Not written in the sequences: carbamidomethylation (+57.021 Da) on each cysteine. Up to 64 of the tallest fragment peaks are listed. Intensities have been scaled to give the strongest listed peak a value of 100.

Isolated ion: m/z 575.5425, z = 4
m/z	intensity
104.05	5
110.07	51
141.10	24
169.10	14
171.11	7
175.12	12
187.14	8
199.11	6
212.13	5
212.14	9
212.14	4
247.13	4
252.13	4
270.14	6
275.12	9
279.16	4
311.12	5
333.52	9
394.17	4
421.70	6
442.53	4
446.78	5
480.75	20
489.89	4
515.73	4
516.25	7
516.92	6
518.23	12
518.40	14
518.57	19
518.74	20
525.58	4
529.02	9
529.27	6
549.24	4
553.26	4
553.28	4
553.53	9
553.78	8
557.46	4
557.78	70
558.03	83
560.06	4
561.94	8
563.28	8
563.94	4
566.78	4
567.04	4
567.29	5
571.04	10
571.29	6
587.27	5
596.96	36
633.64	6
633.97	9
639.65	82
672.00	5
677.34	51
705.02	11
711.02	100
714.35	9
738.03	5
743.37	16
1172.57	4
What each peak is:
175.12	y1
480.75	y8++
563.28	y14+++
596.96	y15+++
639.65	y16+++
677.34	y17+++
711.02	y18+++
743.37	y19+++
557.78	y19++++
169.10	b2
270.14	b3
252.13	b3-H2O
141.10	a2
571.04	parent-H2O++++
571.29	parent-NH3++++
171.11	int. PT-CO
199.11	int. PT
110.07	H immonium
558.03	y19++++ 13C
Top hit: APTIQTQAQREDGHRPNSHR (fairly high)
Chemical formula: C93H151N37O32
Error: +3.6 ppm
Matched intensity: 67%
Cleavages seen: 8 of 19
Observed mass: 2298.141 Da
Order not shown by the fragments: Q7-D12, G13-H19

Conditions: Species of origin: Homo sapiens. Recorded for this sample: strain: U2OS; material: cells; method: Q Exactive HF; fraction: F4. Protease: trypsin. Fragmentation used: HCD.